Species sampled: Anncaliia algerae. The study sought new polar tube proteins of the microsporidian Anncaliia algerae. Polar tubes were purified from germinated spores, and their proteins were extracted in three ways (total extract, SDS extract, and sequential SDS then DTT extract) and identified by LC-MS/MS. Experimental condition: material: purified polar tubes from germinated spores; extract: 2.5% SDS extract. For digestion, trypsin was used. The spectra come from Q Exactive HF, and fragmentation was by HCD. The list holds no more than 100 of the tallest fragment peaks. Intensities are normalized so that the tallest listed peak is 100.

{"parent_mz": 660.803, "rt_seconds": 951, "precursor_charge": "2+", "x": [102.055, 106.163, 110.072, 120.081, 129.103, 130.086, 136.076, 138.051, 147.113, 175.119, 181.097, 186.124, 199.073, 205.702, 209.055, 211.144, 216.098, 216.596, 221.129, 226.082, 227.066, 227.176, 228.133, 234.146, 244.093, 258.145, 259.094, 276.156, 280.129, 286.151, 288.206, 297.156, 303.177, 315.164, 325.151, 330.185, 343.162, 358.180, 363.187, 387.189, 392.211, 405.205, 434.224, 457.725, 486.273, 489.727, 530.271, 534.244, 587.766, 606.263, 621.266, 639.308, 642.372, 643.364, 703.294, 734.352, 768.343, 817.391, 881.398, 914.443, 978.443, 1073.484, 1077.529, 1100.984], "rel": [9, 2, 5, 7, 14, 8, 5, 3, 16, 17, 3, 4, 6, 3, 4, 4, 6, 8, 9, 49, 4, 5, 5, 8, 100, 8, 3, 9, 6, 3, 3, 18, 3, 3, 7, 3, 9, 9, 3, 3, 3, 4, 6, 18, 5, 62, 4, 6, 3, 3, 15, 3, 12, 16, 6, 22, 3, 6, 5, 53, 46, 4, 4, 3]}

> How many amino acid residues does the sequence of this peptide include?
The peptide has 11 residues.

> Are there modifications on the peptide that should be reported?
Yes, namely oxidation on M5.

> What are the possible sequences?
ENVPM(ox)ISEEEK
Conf.: 0.99

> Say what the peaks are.
b(2) = 244.093; y(8)^2+ = 489.727; y(8)-CH4SO = 914.443; b(2)-H2O = 226.082; y(8) = 978.443; y(6) = 734.352; y(8)-CH4SO^2+ = 457.725; y(1) = 147.113; y(5) = 621.266; y(1)-H2O = 129.103; a(1) = 102.055; int. PM(ox)I = 358.180; y(2) = 276.156; b(3) = 343.162; y(1)-NH3 = 130.086; y(2)-H2O = 258.145; b(3)-H2O = 325.151; a(2) = 216.098; y(4) = 534.244; y(7)-CH4SO = 817.391; int. PM(ox)ISEE = 703.294; y(7) = 881.398; b(2)-NH3 = 227.066; y(9) = 1077.529; y(3) = 405.205; a(3) = 315.164; y(3)-H2O = 387.189; y(10)-NH3^2+ = 587.766; int. EE = 259.094

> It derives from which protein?
Ribosomal protein L22 (H312_00889, A0A059F431), residues 155 to 165.

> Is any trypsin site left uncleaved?
None.

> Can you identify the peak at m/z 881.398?
At m/z 881.398 the ion is y(7), which denotes the last 7 residues (MISEEEK), charge 1+.